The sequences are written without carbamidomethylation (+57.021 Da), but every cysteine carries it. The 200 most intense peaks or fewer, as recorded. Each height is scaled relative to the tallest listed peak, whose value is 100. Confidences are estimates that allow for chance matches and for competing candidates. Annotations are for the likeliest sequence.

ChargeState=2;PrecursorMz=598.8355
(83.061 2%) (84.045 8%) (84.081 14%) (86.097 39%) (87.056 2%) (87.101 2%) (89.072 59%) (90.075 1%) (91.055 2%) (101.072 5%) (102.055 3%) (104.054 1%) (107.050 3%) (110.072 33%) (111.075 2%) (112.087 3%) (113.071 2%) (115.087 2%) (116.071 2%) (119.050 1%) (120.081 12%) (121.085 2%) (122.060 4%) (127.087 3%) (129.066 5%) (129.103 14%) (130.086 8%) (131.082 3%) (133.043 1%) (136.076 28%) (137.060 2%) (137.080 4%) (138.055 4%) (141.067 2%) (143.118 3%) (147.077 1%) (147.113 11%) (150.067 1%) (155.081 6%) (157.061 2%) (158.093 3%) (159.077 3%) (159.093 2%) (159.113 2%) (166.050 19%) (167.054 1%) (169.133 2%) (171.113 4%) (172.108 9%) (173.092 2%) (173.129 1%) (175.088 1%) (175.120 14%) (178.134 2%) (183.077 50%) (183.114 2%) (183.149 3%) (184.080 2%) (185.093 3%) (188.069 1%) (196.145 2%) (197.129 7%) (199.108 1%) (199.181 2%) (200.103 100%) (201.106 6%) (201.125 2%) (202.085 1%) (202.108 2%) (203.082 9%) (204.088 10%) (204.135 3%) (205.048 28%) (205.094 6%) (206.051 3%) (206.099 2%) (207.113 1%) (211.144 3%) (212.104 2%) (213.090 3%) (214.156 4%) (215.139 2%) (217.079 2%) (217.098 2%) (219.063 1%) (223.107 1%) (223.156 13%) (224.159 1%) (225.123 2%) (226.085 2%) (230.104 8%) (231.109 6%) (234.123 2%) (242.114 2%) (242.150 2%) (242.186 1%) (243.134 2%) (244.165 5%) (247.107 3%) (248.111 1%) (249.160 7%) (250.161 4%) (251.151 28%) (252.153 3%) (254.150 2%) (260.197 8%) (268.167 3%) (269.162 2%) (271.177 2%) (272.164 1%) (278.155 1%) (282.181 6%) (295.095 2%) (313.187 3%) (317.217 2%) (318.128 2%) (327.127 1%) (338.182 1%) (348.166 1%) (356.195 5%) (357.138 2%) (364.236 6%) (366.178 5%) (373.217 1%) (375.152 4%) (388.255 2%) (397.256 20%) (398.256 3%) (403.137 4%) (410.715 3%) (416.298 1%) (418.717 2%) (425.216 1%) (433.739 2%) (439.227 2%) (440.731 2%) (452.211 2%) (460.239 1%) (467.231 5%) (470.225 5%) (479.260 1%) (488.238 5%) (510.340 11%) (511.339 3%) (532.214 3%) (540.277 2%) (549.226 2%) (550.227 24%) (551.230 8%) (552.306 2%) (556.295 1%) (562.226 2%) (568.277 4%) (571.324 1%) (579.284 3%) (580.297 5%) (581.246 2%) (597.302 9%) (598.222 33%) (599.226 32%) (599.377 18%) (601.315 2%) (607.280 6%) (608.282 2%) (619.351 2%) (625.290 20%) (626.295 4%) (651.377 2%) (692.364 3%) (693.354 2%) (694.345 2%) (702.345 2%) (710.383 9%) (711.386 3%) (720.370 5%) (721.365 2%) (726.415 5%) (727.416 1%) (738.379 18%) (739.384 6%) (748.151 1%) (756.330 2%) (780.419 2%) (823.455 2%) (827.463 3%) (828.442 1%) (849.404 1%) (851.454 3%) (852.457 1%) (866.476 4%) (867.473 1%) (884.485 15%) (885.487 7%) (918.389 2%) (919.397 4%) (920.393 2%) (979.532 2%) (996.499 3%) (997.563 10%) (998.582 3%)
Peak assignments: 147.113: y1 +K; 260.197: y2 +I; 397.256: y3 +H; 510.340: y4 +L; 726.415: y6 +TD; 827.463: y7 +T; 884.485: y8 +G; 997.563: y9 +I; 200.103: b2 +AQ; 313.187: b3 +I; 129.103: y1-H2O; 130.086: y1-NH3; 242.186: y2-H2O; 866.476: y8-H2O; 433.739: y8-H2O 2+; 183.077: b2-NH3; 460.239: b9-H2O 2+; 172.108: a2; 318.128: TTD internal; 364.236: LHI internal; 366.178: DLH internal; 375.152: GTTD internal; 479.260: DLHI internal; 84.045: imm(Q-NH3); 84.081: imm(K-NH3); 86.097: imm(L/I); 101.072: imm(Q); 110.072: imm(H); 87.101: imm(L/I) iso1; 111.075: imm(H) iso1; 184.080: b2-NH3 iso1; 201.106: b2 iso1; 398.256: y3 iso1; 727.416: y6 iso1; 867.473: y8-H2O iso1; 885.487: y8 iso1
Leading candidate: AQIGTTDLHIK
Confidence: 99%
Formula: C52H89N15O17
Calculated mass: 1195.6561 Da
Precursor error: +0.3 ppm
Matched intensity: 35%
Protein: Serine palmitoyltransferase 2 (LCB2, P40970)
Position in protein: 195-205
Species: Saccharomyces cerevisiae
Order not shown by the fragments: A1-Q2, T6-D7

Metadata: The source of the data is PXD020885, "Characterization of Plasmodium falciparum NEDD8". Material from Saccharomyces cerevisiae was analysed. Recorded for this sample: strain: BY4741; material: anti-HA immunoprecipitate of cell lysate; genotype: rub1 deletion expressing HA-tagged P. falciparum NEDD8; treatment: anti-HA immunoprecipitation; medium: YPD; extract: in-gel tryptic digest. Proteins were cut into peptides with trypsin. Acquisition details: instrument Q Exactive HF, fragmentation HCD.